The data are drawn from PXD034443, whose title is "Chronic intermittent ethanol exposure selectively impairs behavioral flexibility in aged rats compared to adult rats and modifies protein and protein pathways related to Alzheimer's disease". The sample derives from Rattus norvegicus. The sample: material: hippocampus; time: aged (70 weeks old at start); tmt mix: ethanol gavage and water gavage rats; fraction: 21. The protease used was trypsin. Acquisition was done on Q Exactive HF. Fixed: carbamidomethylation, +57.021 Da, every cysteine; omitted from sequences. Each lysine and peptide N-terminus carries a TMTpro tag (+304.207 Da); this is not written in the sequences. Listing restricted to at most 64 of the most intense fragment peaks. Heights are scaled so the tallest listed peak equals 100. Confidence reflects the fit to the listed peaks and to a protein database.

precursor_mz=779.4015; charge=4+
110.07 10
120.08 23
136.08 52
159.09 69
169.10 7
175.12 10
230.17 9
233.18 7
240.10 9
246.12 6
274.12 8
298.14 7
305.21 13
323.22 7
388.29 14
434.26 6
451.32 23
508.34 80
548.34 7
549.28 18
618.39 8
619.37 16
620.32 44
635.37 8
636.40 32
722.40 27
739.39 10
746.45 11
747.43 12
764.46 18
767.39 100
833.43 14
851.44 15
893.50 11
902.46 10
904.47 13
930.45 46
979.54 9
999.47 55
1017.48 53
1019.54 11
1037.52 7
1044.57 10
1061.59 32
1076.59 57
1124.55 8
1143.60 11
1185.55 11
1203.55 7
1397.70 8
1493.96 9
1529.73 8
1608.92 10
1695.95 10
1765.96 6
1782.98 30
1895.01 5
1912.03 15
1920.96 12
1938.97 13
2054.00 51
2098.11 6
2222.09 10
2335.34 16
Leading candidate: EDAFYSWESSKDPAEQQGK
P(correct): 0.99
Formula: C120[13C]21H211N27[15N]6O45 | Calculated mass: 3113.5763 Da | Mass error: +0.2 ppm | Intensity explained: 79% | Observed mass: 3113.577 Da | Order not shown by the fragments: P13-A14
Peaks accounted for: y1 (451.32) | y2 (508.34) | y3 (636.40) | y4 (764.46) | y5 (893.50) | y7 (1061.59) | y9 (1608.92) | y10 (1695.95) | y11 (1782.98) | y12 (1912.03) | y13 (2098.11) | b1 (434.26) | b2 (549.28) | b3 (620.32) | b4 (767.39) | b5 (930.45) | b6 (1017.48) | b11 (1938.97) | b12 (2054.00) | b14 (2222.09) | y3-H2O (618.39) | y3-NH3 (619.37) | y4-H2O (746.45) | y4-NH3 (747.43) | y7-NH3 (1044.57) | y11-NH3 (1765.96) | y12-NH3 (1895.01) | b6-H2O (999.47) | b7-H2O (1185.55) | b11-H2O (1920.96) | a4 (739.39) | a5 (902.46) | internal PA (169.10) | internal SW-CO (246.12) | internal SW (274.12) | internal PAE (298.14) | internal KD (548.34) | internal SKD (635.37) | internal SSKD (722.40) | imm F (120.08) | imm Y (136.08) | imm W (159.09) | intact tag (305.21)